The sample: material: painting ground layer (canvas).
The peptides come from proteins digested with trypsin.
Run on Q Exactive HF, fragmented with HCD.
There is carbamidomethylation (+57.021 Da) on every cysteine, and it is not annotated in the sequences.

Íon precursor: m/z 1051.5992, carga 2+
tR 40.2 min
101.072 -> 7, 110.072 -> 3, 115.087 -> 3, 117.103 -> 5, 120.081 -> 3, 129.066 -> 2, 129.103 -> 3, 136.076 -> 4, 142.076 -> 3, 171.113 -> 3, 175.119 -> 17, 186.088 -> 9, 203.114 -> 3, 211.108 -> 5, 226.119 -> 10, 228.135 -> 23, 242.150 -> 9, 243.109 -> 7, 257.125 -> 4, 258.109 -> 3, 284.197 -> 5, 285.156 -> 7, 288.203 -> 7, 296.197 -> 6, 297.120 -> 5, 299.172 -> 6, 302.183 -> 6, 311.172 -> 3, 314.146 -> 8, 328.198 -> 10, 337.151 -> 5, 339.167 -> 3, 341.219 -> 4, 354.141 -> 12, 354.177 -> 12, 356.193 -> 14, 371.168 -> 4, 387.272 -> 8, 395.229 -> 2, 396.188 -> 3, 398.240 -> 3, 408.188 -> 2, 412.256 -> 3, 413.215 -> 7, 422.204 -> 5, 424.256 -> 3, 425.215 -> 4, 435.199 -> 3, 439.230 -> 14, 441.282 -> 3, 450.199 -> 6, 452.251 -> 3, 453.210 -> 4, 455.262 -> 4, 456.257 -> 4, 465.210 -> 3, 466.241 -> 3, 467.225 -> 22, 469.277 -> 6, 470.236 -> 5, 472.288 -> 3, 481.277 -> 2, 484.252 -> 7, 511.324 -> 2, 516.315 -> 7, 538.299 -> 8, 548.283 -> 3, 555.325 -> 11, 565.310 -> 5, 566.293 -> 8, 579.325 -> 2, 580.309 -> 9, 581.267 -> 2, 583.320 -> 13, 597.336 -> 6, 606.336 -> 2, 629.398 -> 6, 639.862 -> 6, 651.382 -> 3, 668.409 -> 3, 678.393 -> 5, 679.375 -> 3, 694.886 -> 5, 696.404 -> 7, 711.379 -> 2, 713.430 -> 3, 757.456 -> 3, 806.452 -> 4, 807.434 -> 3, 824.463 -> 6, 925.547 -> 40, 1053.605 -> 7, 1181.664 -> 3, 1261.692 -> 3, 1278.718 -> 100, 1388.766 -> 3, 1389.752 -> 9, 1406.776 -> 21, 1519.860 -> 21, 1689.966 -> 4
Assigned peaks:
175.119,y1 +R
288.203,y2 +I
387.272,y3 +V
516.315,y4 +E
629.398,y5 +L
757.456,y6 +Q
925.547,y8 +PA
1053.605,y9 +Q
1181.664,y10 +Q
1278.718,y11 +P
639.862,y11++
1406.776,y12 +Q
1519.860,y13 +I
1689.966,y15 +GI
228.135,b2 +VQ
285.156,b3 +G
413.215,b4 +Q
470.236,b5 +G
583.320,b6 +I
696.404,b7 +I
824.463,b8 +Q
1261.692,y11-NH3
1388.766,y12-H2O
1389.752,y12-NH3
694.886,y12-H2O++
211.108,b2-NH3
396.188,b4-NH3
453.210,b5-NH3
565.310,b6-H2O
566.293,b6-NH3
678.393,b7-H2O
679.375,b7-NH3
806.452,b8-H2O
807.434,b8-NH3
555.325,a6
668.409,a7
171.113,GI internal
186.088,QG internal
226.119,QP internal
242.150,IQ internal
243.109,GQG internal
257.125,QQ internal
284.197,GII internal
299.172,QGI internal
314.146,QGQ internal
354.177,QPQ internal
356.193,GQGI internal
371.168,QGQG internal
412.256,QGII internal
425.215,QQPA internal
101.072,Imm-Q
Assignment: VQGQGIIQPQQPAQLEVIR
Est. probability: 0.99
Chemical formula: C92H156N28O28 | Cleavages seen: 16 of 18 | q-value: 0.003 | Peptide ends: one end was not made by the enzyme | Residues the ladder does not order: V1-Q2, P12-A13